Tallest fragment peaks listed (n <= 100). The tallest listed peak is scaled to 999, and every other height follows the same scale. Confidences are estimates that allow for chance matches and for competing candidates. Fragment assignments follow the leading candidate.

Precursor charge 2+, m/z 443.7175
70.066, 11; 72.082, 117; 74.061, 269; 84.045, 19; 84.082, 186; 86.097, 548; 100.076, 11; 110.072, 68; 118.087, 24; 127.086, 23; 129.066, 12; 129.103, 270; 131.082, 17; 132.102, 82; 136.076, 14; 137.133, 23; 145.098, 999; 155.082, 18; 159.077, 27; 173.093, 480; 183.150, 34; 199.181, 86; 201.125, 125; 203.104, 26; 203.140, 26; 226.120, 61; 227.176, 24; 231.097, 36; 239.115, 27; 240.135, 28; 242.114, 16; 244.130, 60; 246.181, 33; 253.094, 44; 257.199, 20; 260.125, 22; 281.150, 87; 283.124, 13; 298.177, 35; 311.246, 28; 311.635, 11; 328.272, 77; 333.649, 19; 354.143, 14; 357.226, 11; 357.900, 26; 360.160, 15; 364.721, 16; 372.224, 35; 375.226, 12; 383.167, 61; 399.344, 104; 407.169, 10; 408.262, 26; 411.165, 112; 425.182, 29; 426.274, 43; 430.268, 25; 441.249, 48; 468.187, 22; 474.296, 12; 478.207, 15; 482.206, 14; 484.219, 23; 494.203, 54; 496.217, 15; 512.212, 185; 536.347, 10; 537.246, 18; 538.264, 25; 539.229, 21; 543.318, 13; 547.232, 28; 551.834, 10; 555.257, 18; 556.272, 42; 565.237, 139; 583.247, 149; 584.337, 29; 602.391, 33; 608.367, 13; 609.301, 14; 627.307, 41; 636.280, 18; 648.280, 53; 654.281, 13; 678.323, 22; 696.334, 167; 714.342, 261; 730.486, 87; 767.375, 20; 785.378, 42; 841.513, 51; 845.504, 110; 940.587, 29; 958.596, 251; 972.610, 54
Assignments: 145.098 a2; 86.097 Imm-L/I; 173.093 b2; 74.061 a1; 714.342 y7; 696.334 y7-18; 583.247 b6; 565.237 b6-18; 411.165 int. SADH; 132.102 y1; 110.072 Imm-H; 441.249 y4; 253.094 int. DH; 556.272 y5; 785.378 y8; 627.307 y6; 425.182 int. ADHT; 159.077 int. AS; 239.115 int. HT; 203.140 y2; 538.264 y5-18; 260.125 b3; 767.375 y8-18; 333.649 b7-18^2; 555.257 a6; 155.082 b2-18; 131.082 int. AS-28; 242.114 b3-18; 354.143 int. DHT; 609.301 y6-18; 283.124 b6-18^2
First choice: TASADHTAL
How sure: 0.99
Molecular formula: C36H59N11O15
Bonds covered: 8 of 8
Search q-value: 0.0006
Protein: WD repeat-containing protein 37 (WDR37, Q9Y2I8)
Protein positions: 174-182
Organism: Homo sapiens
Measured neutral mass: 885.420 Da
Order not shown by the fragments: none

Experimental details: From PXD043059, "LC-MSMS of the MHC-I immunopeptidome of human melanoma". Sample from Homo sapiens. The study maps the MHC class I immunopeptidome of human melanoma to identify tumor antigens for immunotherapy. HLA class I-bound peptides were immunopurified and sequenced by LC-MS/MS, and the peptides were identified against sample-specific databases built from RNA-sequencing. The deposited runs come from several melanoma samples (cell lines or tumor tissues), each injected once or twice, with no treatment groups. Sample conditions: extract: MHC class I immunoprecipitated peptides. Undigested sample; no protease applied. MS/MS acquired on orbitrap.